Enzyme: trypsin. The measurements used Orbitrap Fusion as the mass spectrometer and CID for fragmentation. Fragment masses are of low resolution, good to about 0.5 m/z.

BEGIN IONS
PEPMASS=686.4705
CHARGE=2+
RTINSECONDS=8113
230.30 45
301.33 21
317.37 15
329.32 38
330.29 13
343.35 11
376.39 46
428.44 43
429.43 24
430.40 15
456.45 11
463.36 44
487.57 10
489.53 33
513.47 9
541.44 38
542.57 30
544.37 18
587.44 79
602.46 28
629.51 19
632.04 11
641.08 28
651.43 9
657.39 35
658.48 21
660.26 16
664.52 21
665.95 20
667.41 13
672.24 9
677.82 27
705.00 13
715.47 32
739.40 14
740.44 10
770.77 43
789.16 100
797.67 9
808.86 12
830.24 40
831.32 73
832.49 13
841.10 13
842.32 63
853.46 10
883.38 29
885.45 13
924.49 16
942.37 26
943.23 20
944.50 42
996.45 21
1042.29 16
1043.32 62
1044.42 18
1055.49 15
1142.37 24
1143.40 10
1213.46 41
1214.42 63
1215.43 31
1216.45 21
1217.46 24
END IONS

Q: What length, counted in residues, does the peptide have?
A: Its length is 9 residues.

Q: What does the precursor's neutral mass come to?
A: It is 1370.926 Da, since (m/z − 1.00728) × 2 gives that value.

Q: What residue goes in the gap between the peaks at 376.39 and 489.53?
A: That is a gap of 113.14, so it matches leucine or isoleucine (L/I) (residue mass 113.08).

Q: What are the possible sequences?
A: [+229.1629]-SIGGIIILK[+229.1629], probability 99%

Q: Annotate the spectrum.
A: 376.39 y1, 657.39 b5, 489.53 y2, 715.47 y4, 602.46 y3, 677.82 precursor-H2O 2+, 544.37 b4, 317.37 b1, 885.45 y6, 487.57 b3

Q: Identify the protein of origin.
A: 26S proteasome non-ATPase regulatory subunit 1 (PSMD1, Q99460), residues 907 to 915.